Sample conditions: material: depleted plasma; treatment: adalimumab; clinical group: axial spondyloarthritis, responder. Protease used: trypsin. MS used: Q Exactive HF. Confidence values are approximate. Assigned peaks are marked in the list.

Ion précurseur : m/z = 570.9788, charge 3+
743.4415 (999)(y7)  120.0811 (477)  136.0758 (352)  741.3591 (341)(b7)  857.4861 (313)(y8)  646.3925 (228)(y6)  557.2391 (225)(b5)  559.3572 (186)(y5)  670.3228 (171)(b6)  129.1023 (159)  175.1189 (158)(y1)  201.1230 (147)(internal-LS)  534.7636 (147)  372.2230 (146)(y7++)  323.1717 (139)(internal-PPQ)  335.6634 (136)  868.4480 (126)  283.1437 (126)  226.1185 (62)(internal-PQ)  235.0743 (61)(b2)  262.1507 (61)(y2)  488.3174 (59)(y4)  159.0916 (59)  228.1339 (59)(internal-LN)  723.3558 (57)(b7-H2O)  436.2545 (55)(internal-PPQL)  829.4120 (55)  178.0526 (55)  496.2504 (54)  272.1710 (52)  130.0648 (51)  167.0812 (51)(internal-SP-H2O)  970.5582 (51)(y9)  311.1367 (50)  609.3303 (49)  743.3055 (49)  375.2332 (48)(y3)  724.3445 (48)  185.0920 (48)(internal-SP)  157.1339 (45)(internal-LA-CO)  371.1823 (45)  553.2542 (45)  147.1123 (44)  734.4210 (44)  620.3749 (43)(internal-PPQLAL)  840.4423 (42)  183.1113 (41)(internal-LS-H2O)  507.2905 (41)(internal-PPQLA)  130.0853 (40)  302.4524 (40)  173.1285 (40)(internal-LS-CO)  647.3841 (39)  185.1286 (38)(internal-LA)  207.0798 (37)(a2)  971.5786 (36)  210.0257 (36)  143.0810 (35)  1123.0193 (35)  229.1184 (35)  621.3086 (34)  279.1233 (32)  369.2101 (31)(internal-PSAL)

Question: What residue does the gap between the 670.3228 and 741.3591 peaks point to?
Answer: With a residue mass of 71.0371, alanine (A) matches the gap of 71.0363.

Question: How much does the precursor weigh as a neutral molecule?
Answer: A neutral mass of 1709.915 Da follows from (m/z − 1.00728) × 3.

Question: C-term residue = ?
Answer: It is arginine (R).

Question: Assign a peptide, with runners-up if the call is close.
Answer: M[Oxidation]SPPQLALNPSALLSR
Estimated confidence: 99%

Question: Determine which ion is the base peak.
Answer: m/z: 743.4415 | Ion: y7 | Description: the last 7 residues (PSALLSR), charge 1+

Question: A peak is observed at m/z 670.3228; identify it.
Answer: m/z 670.3228 is identified as b6, representing the first 6 residues (MSPPQL), charge 1+.

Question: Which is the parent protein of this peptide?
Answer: Fetuin-B (FETUB, Q9UGM5), residues 19 to 34.